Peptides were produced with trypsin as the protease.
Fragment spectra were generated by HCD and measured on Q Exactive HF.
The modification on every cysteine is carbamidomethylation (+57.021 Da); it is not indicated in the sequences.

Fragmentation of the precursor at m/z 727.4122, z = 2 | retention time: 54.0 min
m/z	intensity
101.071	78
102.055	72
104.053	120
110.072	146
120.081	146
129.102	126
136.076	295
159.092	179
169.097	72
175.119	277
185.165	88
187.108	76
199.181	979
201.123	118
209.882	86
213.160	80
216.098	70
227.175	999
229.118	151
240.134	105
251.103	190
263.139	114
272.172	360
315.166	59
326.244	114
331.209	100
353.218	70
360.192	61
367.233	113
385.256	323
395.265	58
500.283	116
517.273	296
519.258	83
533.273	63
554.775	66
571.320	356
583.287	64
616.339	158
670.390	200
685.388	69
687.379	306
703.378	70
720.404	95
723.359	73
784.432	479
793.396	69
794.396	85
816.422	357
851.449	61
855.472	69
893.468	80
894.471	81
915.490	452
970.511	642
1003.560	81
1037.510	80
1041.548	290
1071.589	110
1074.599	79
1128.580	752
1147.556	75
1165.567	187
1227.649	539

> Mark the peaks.
* 175.119 = y1 +R
* 272.172 = y2 +P
* 385.256 = y3 +I
* 500.283 = y4 +D
* 571.320 = y5 +A
* 970.511 = y8 +WNV
* 1041.548 = y9 +A
* 1128.580 = y10 +S
* 1227.649 = y11 +V
* 227.175 = b2 +LI
* 326.244 = b3 +V
* 670.390 = b6 +SAW
* 784.432 = b7 +N
* 395.265 = b4-H2O
* 199.181 = a2
* 169.097 = internal-VS-H2O
* 185.165 = internal-IV-CO
* 187.108 = internal-VS
* 201.123 = internal-DI-CO
* 213.160 = internal-IV
* 229.118 = internal-DI
* 159.092 = imm W

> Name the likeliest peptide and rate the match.
LIVSAWNVADIPR (prob. 0.99)